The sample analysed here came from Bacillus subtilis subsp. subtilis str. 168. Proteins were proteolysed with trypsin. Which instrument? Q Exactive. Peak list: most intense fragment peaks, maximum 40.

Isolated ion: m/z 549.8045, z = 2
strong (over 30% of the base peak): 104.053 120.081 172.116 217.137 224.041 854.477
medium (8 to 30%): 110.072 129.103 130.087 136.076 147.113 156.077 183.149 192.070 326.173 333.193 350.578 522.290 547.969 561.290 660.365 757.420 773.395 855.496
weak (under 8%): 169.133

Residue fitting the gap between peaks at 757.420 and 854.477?
The residue matching the gap of 97.057 is proline (P), residue mass 97.053.

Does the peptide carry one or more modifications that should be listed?
No, there is none to report.

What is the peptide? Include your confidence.
- MLPPVEVWK, very strong, 99%

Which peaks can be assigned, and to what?
immonium M at 104.053; y1-H2O+ at 129.103; y1-NH3+ at 130.087; y1+ at 147.113; a2+ at 217.137; int PVE at 326.173; y2+ at 333.193; int PPVEV at 522.290; y5+ at 660.365; y6+ at 757.420; y7+ at 854.477

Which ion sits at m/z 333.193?
Assignment for m/z 333.193: y2+, i.e. the last 2 residues (WK), charge 1+.